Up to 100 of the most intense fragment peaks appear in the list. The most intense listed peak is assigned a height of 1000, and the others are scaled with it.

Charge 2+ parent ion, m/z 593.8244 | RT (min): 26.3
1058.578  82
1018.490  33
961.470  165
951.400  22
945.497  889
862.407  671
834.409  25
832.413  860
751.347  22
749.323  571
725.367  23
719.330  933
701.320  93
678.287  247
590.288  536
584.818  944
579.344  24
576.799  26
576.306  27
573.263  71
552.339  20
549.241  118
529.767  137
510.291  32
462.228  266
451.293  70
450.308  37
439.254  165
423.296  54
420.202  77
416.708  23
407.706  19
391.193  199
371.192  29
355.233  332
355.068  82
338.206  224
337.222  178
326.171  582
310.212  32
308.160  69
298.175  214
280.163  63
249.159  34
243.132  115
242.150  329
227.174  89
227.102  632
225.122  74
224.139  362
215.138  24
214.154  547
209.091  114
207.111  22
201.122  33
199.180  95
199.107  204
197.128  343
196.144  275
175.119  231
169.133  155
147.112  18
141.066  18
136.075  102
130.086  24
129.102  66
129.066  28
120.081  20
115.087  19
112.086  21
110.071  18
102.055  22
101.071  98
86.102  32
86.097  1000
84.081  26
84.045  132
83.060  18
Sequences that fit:
* QLLLEQASER	very strong, 99%
Modifications: none
Monoisotopic mass: 1185.6354 Da
Precursor error: -0.9 ppm
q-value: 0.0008
Residues whose order the peaks leave open: S8-E9
Fragment assignments: 84.045: E-18 immonium, 86.097: L/I immonium, 101.071: a1, 102.055: E immonium, 112.086: R-17 immonium, 175.119: y1, 199.180: int(LL-28), 214.154: a2, 215.138: int(LE-28), 224.139: b2-18, 225.122: b2-17, 227.174: int(LL), 242.150: b2, 243.132: int(LE), 337.222: b3-18, 338.206: b3-17, 355.233: b3, 371.192: int(LEQ), 391.193: y3, 407.706: y7-18^2+, 416.708: y7^2+, 450.308: b4-18, 451.293: b4-17, 462.228: y4, 573.263: y5-17, 579.344: b5-18, 584.818: precursor-18^2+, 590.288: y5, 701.320: y6-18, 719.330: y6, 832.413: y7, 945.497: y8, 1058.578: y9

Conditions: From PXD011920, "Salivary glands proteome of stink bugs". Sample details: material: salivary glands (mature females); extract: soluble protein, trypsin digest. The protease here was trypsin. Spectra were acquired on Q Exactive Plus.